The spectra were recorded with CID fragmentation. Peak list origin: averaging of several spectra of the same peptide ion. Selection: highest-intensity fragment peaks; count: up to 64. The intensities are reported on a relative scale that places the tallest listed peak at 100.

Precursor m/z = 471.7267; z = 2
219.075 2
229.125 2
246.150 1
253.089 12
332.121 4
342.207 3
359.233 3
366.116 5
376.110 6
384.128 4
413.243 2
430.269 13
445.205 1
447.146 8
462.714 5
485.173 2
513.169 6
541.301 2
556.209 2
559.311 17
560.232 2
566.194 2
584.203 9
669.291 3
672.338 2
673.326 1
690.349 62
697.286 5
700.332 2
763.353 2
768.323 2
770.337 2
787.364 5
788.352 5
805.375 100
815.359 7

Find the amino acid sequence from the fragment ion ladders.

The uncharged mass of the precursor at m/z 471.7267 (2+) is 941.439 Da.

We read the y series from the C-terminus, starting from water plus a proton (19.018):
y2 246.150: +227.132 = possibly A + R, or L/I + N, or Q + V (order not shown)
y3 359.233: +113.083 = L/I
y4 430.269: +71.036 = A
y5 559.311: +129.042 = E
y6 690.349: +131.038 = M
y7 805.375: +115.026 = D
Spacing between the final y ion and MH+: 137.07 = H

From the N-terminus, the b series, with one proton (1.007) as its origin:
b2 253.089: +252.082 = possibly D + H (order not shown)
b3 384.128: +131.039 = M
b4 513.169: +129.041 = E
b5 584.203: +71.034 = A
b6 697.286: +113.083 = L/I
b7 768.323: +71.037 = A
Gap from the last b ion to MH+ - H2O: 156.11 = R

Assigned peptide HDMEALAR, theoretical mass 941.439 Da. The mass differences alone cannot distinguish L from I.

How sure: 0.99
Peak labels: 229.125 -> y(2)-NH3, 246.150 -> y(2), 253.089 -> b(2), 332.121 -> internal MEA, 342.207 -> y(3)-NH3, 359.233 -> y(3), 366.116 -> b(3)-H2O, 376.110 -> internal DME, 384.128 -> b(3), 413.243 -> y(4)-NH3, 430.269 -> y(4), 445.205 -> internal MEAL, 447.146 -> internal DMEA, 462.714 -> prec-H2O++, 485.173 -> a(4), 513.169 -> b(4), 541.301 -> y(5)-H2O, 556.209 -> a(5), 559.311 -> y(5), 566.194 -> b(5)-H2O, 584.203 -> b(5), 669.291 -> a(6), 672.338 -> y(6)-H2O, 673.326 -> y(6)-NH3, 690.349 -> y(6), 697.286 -> b(6), 768.323 -> b(7), 787.364 -> y(7)-H2O, 788.352 -> y(7)-NH3, 805.375 -> y(7)